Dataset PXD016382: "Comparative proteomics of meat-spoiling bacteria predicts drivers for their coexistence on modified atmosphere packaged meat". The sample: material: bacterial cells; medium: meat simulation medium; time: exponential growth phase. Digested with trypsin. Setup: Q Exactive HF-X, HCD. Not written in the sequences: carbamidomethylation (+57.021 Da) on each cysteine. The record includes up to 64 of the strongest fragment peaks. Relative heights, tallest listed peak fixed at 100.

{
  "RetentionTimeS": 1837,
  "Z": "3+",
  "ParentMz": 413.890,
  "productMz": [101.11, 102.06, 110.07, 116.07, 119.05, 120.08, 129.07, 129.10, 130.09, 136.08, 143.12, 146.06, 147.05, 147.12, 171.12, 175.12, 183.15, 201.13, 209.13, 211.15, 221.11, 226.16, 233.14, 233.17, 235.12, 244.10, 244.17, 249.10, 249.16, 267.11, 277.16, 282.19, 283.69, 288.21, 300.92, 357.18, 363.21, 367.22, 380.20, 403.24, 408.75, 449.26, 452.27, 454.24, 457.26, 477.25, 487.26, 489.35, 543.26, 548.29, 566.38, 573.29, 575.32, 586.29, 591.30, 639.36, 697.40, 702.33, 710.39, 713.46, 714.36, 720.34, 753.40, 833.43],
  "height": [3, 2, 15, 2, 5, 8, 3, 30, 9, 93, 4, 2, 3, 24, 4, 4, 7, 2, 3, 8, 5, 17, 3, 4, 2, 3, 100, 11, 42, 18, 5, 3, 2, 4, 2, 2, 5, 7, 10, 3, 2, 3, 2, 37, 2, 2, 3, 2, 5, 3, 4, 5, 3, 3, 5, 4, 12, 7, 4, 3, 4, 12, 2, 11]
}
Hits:
  YIEHPLAGDPK, 99%
Elemental formula: C57H86N14O17 | Intensity explained: 75% | Cleavages seen: 5 of 10 | Source protein: Pseudouridine synthase (rluD, A0A1D2LDF9) | Residues: 242-252 | Taxon: Brochothrix thermosphacta | Observed mass: 1238.648 Da
Interpreted peaks:
y2	244.17
imm Y	136.08
a2	249.16
internal PLAGD	454.24
y1-H2O	129.10
y1	147.12
internal EH	267.11
y2-H2O	226.16
imm H	110.07
y7	697.40
internal EH-H2O	249.10
internal IEH	380.20
y1-NH3	130.09
internal PL	211.15
internal PL-CO	183.15
b2	277.16
b4	543.26
imm K	101.11
y5	487.26
internal PLA	282.19
internal AGD	244.10
internal AG	129.07
internal HP	235.12
imm E	102.06
b6	753.40
internal IEHP	477.25
internal LAGD	357.18